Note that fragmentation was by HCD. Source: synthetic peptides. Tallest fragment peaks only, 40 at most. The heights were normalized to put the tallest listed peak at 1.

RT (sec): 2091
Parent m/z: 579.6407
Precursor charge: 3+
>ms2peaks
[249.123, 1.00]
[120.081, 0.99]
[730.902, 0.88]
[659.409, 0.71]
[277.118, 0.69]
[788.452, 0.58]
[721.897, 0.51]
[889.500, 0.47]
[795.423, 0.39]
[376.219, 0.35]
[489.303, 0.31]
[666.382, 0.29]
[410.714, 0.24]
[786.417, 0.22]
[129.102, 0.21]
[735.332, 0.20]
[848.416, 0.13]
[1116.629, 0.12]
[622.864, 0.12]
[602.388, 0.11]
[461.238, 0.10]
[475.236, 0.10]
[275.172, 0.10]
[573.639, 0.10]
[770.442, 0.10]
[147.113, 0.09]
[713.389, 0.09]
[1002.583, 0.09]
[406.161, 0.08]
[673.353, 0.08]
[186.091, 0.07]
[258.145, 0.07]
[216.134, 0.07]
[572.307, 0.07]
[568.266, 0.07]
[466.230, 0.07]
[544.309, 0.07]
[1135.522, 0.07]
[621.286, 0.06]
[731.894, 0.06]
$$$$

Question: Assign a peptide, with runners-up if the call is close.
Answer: FEESKNITEGLLTQK
Confidence: 99%

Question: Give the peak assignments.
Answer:
| m/z | ion |
|---|---|
| 120.081 | immonium F |
| 129.102 | y1-H2O |
| 147.113 | y1 |
| 216.134 | internal SK |
| 249.123 | a2 |
| 258.145 | y2-NH3 |
| 275.172 | y2 |
| 277.118 | b2 |
| 376.219 | y3 |
| 406.161 | b3 |
| 466.230 | b8-H2O^2 |
| 475.236 | b8^2 |
| 489.303 | y4 |
| 568.266 | b10^2 |
| 573.639 | precursor-H2O^3 |
| 602.388 | y5 |
| 621.286 | b5 |
| 622.864 | y11^2 |
| 659.409 | y6 |
| 666.382 | y12^2 |
| 721.897 | y13-H2O^2 |
| 730.902 | y13^2 |
| 735.332 | b6 |
| 770.442 | y7-H2O |
| 786.417 | y14-H2O^2 |
| 788.452 | y7 |
| 795.423 | y14^2 |
| 848.416 | b7 |
| 889.500 | y8 |
| 1002.583 | y9 |
| 1116.629 | y10 |
| 1135.522 | b10 |

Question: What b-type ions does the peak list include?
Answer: b2, b3, b5, b6, b7, b8 and b10.

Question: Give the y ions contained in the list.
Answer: y1, y2, y3, y4, y5, y6, y7, y8, y9, y10, y11, y12, y13 and y14.